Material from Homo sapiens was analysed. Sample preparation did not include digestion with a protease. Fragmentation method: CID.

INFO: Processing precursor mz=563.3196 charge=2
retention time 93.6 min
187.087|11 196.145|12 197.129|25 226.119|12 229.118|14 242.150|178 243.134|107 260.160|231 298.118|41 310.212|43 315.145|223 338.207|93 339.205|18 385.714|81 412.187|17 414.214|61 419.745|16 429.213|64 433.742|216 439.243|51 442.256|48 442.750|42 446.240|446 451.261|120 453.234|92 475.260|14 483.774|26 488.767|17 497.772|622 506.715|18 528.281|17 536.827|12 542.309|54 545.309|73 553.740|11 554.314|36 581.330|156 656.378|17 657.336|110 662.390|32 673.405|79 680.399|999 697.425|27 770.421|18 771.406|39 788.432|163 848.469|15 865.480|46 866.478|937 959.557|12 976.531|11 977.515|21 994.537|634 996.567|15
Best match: [Gln->pyro-Glu]-QLIDKVWQL (99%)
Modified residues: cyclisation to pyroglutamate on the N-terminus; Chemical formula: C54H84N12O14; Explained intensity: 93%; Protein match: SEC14-like protein 1 (SEC14L1, Q92503); Protein's organism: Homo sapiens; Observed mass: 1124.625 Da
Fragment assignments: 197.13 a2, 229.12 int(ID), 242.15 y2-H2O, 243.13 y2-NH3, 260.16 y2, 310.21 a3, 315.15 int(WQ), 338.21 b3, 385.71 y6-H2O++, 414.21 int(VWQ), 429.21 y3-NH3, 433.74 b7++, 442.26 y7-H2O++, 442.75 y7-NH3++, 446.24 y3, 451.26 y7++, 453.23 b4, 488.77 b8-H2O++, 497.77 b8++, 528.28 y4-NH3, 542.31 int(KVWQ), 545.31 y4, 554.31 parent-H2O++, 581.33 b5, 656.38 y5-NH3, 662.39 b6-H2O, 673.41 y5, 680.40 b6, 770.42 y6-H2O, 771.41 y6-NH3, 788.43 y6, 848.47 b7-H2O, 866.48 b7, 976.53 b8-H2O, 977.52 b8-NH3, 994.54 b8